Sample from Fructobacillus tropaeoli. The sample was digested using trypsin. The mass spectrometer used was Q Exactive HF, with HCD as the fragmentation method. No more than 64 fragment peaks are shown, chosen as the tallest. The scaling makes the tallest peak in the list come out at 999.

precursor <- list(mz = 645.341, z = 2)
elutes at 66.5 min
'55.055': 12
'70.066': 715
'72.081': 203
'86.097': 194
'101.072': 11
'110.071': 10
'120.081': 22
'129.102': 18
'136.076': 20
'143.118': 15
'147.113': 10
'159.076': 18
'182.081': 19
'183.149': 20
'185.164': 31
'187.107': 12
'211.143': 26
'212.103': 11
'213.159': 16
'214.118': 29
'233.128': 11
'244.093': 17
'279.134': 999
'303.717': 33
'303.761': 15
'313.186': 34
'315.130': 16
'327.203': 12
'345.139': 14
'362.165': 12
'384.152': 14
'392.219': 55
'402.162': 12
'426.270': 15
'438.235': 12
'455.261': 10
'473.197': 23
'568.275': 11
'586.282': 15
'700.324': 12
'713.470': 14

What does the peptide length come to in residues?
12 residues.

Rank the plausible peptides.
ASADQINVVLPY
Match probability: 0.99

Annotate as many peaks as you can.
y2: 279.134
immonium P: 70.066
immonium V: 72.081
immonium L/I: 86.097
y3: 392.219
internal NVV: 313.186
internal VL-CO: 185.164
internal NV: 214.118
internal LP: 211.143
b5: 473.197
internal LP-CO: 183.149
immonium Y: 136.076
y1: 182.081
b2: 159.076
internal DQ: 244.093
internal ADQ: 315.130
internal VL: 213.159
b6: 586.282
internal INVV: 426.270
b4: 345.139
internal SADQ: 402.162
b7: 700.324
internal INV: 327.203
b6-H2O: 568.275
immonium Q: 101.072
b3-H2O: 212.103
internal QINV: 455.261